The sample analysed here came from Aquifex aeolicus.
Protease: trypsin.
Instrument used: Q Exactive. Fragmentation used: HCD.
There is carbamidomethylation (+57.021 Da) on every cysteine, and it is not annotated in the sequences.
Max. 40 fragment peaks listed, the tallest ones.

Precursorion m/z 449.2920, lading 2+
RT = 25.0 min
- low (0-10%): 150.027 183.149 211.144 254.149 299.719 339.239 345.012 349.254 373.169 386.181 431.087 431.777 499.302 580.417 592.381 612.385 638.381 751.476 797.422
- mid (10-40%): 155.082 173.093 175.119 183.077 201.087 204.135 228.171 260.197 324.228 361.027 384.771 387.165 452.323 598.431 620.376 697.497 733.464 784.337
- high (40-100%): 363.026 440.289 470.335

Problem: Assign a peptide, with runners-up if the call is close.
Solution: EAVKPILK [secure]

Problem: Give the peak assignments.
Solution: {"y2": 260.197, "y4": 470.335, "y5": 598.431, "y5 2+": 299.719, "y6": 697.497, "y6 2+": 349.254, "y7 2+": 384.771, "b2": 201.087, "b6": 638.381, "b7": 751.476, "y4-H2O": 452.323, "b2-H2O": 183.077, "b5-H2O 2+": 254.149, "b6-H2O": 620.376, "b7-H2O": 733.464, "a2": 173.093, "prec-H2O 2+": 440.289, "int. PI-CO": 183.149, "int. PI": 211.144, "int. VK": 228.171, "int. PIL": 324.228, "int. KPI": 339.239}

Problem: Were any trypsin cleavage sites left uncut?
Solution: Count: 0.

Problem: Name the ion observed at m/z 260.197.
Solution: The peak at m/z 260.197 is assigned to y2, which represents the last 2 residues (LK), charge 1+.

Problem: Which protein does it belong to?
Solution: HdrB1 (hdrB1, A0A193BL08), residues 171 to 178 (shared; other genes: 1).

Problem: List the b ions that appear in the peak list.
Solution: b2, b6 and b7.